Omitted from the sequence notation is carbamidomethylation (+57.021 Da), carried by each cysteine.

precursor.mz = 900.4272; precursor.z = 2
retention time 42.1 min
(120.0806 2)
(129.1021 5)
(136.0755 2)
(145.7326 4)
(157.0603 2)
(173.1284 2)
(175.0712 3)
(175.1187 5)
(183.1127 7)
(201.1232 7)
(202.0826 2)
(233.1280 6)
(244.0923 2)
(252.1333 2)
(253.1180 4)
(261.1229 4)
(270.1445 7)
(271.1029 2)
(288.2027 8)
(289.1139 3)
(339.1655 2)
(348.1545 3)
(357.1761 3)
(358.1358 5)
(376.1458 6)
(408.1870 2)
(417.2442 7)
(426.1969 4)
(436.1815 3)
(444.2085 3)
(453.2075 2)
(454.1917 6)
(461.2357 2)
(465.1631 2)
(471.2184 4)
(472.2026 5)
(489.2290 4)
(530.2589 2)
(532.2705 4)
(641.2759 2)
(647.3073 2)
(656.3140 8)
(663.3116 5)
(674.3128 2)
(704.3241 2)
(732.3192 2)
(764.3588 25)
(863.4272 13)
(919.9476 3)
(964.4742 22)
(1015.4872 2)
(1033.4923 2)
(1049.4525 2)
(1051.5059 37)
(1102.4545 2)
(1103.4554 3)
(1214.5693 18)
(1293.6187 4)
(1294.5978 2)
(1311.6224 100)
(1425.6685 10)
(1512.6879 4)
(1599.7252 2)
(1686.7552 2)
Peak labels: 136.08 = immonium Y | 157.06 = int. SS-H2O | 173.13 = a(2) | 175.07 = int. SS | 175.12 = y(1) | 183.11 = b(2)-H2O | 201.12 = b(2) | 202.08 = int. SN | 233.13 = int. PY-CO | 261.12 = int. PY | 270.14 = b(3)-H2O | 271.10 = int. SSN-H2O | 288.20 = y(2) | 289.11 = int. SSN | 348.15 = int. PYS | 357.18 = b(4)-H2O | 376.15 = int. SSSN | 417.24 = y(3) | 461.24 = a(5) | 471.22 = b(5)-H2O | 472.20 = b(5)-NH3 | 489.23 = b(5) | 532.27 = y(4) | 647.31 = y(11)-H2O^2 | 656.31 = y(11)^2 | 663.31 = y(5) | 704.32 = y(12)-H2O^2 | 732.32 = b(7)-NH3 | 764.36 = y(6) | 863.43 = y(7) | 964.47 = y(8) | 1033.49 = y(9)-H2O | 1051.51 = y(9) | 1214.57 = y(10) | 1293.62 = y(11)-H2O | 1294.60 = y(11)-NH3 | 1311.62 = y(11) | 1425.67 = y(12) | 1512.69 = y(13) | 1599.73 = y(14) | 1686.76 = y(15)
Best match: ISSSNPYSTVTMDELR (almost certain, 99%)
Modified residues: none; Elemental formula: C75H122N20O29S; Explained intensity: 85%; Backbone bonds with an ion: 15 of 15; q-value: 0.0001; Source protein: Alpha-actinin-2 (ACTN2, P35609); Protein's organism: Homo sapiens; Precursor neutral mass: 1798.840 Da; Order taken from the database: none

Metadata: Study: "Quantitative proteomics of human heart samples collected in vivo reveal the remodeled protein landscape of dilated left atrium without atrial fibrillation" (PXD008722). The sample material stems from Homo sapiens. Experimental condition: material: right atrium biopsy; clinical group: mitral valve regurgitation; fraction: 10. The proteins underwent trypsin digestion. The instrument was Q Exactive, and the fragmentation method was HCD.